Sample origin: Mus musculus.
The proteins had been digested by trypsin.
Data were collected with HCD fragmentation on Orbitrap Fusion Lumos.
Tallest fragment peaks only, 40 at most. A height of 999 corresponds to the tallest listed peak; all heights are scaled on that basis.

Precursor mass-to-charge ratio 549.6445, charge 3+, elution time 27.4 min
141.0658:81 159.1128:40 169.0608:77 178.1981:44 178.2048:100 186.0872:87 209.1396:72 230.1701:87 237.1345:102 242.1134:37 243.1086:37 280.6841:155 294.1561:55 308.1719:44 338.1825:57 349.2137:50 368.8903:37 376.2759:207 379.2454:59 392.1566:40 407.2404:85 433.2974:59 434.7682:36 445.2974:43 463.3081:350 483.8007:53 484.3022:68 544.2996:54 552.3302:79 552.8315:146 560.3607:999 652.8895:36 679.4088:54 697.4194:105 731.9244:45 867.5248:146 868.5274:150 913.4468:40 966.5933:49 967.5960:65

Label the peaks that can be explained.
y1 +K[TMT6plex] = 376.2759; y2 +S = 463.3081; y3 +P = 560.3607; y3^2 = 280.6841; y4 +H = 697.4194; y4^2 = 349.2137; y6 +GI = 867.5248; y7 +V = 966.5933; y7^2 = 483.8007; y8^2 +H = 552.3302; b2 +AN = 186.0872; b3 +G = 243.1086; y2-H2O = 445.2974; y4-H2O = 679.4088; b2-NH3 = 169.0608; internal VH-CO = 209.1396; internal VH = 237.1345; internal HVG = 294.1561; internal GIH = 308.1719; internal TVH = 338.1825; internal HVGI = 407.2404; tag ion = 230.1701; y6+i = 868.5274

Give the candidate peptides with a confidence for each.
1) ANGTTVHVGIHPSK[TMT6plex] (99%)

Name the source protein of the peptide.
Large ribosomal subunit protein uL24 (Rpl26, P61255), residues 90 to 103; number of other genes with the same peptide: 1.